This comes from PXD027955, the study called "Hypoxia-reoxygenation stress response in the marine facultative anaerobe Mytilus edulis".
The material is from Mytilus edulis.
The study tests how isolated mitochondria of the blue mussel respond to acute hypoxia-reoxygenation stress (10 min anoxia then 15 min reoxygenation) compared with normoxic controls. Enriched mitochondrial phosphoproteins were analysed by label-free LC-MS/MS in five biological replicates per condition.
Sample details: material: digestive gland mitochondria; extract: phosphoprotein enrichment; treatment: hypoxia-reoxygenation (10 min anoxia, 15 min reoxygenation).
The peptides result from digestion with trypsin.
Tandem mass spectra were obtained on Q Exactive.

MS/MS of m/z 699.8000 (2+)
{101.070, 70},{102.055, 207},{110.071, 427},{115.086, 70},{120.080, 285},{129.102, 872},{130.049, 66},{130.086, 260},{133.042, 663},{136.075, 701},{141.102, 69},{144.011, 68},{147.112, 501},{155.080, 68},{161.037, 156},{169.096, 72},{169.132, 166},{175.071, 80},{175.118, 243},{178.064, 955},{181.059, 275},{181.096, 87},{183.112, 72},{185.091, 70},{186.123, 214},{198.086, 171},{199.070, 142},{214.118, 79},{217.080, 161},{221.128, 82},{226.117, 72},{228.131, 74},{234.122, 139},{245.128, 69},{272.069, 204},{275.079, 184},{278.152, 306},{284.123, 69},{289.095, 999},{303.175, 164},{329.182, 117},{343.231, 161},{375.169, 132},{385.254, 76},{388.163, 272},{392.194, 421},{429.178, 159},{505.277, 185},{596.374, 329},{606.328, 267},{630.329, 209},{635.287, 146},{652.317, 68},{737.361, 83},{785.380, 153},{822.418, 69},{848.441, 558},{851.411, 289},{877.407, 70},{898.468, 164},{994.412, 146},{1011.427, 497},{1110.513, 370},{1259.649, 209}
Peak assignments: 101.070 imm. Q, 129.102 y1-H2O, 130.086 y1-NH3, 133.042 a1, 147.112 y1, 272.069 b2-NH3, 278.152 y2, 289.095 b2, 329.182 TLN internal, 375.169 y3-NH3, 388.163 b3, 392.194 y3, 505.277 y4, 606.328 y5, 737.361 y6, 851.411 y7, 994.412 y8-NH3, 1011.427 y8, 1110.513 y9
Suggested sequence: C[+57.0215]QVC[+57.0215]NMTLNMK (confidence 0.99)
Modifications: carbamidomethylation on C1 and carbamidomethylation on C4
Monoisotopic mass: 1397.5924 Da
Intensity explained: 45%
Cleavages seen: 9 of 10
Source protein: LIM and SH3 domain protein Lasp,LIM zinc-binding domain-containing Nebulette,LIM and SH3 domain protein 1 (MEDL_34503, A0A8S3SQT2)
Organism: Mytilus edulis
Neutral mass: 1397.585 Da
Residues the ladder does not order: C1-Q2